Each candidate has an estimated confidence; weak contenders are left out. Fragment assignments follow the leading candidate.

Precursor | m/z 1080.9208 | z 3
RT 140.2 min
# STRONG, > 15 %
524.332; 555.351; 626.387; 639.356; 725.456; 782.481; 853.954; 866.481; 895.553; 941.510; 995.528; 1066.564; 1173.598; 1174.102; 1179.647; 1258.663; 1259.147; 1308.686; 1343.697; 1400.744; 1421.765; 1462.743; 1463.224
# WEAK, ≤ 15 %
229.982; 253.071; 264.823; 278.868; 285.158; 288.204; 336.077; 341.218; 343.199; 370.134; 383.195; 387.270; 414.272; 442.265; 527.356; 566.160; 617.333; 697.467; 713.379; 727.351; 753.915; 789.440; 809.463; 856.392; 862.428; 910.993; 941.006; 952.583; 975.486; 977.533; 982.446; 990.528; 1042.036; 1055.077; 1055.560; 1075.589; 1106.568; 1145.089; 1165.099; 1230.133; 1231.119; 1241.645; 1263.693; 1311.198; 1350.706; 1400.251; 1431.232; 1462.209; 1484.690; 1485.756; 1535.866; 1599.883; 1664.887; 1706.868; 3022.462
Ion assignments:
mz,ion
288.204,y2+
387.270,y3+
524.332,y4+
639.356,y5+
809.463,y7+
866.481,y8+
995.528,y9+
1066.564,y10+
1179.647,y11+
1308.686,y12+
1421.765,y13+
1145.089,y21++
1173.598,y22++
1230.133,y23++
1258.663,y24++
1343.697,y26++
1400.251,y27++
343.199,b3+
442.265,b4+
555.351,b5+
626.387,b6+
725.456,b7+
782.481,b8+
895.553,b9+
952.583,b10+
753.915,b15++
789.440,b16++
1706.868,b17+
853.954,b17++
977.533,y9-H2O+
1165.099,y22-NH3++
1350.706,b27-NH3++
414.272,a4+
527.356,a5+
341.218,internal IAVG
383.195,internal IGPD
1174.102,y22++ isotope
1400.744,y27++ isotope
Candidate peptides: {"KVDVIAVGIGPDVNEAELLEIAEGGLDHVIR": "near certain"}
Mods: none
Mass error: +0.1 ppm
Explained intensity: 70%
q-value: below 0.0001
Protein: Uncharacterized protein (NEMVEDRAFT_v1g247592, A7SV43)
Neutral mass: 3239.741 Da

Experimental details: This sample is of Nematostella vectensis origin. Digestion was done with trypsin. The mass spectrometer used was Q Exactive, with HCD as the fragmentation method.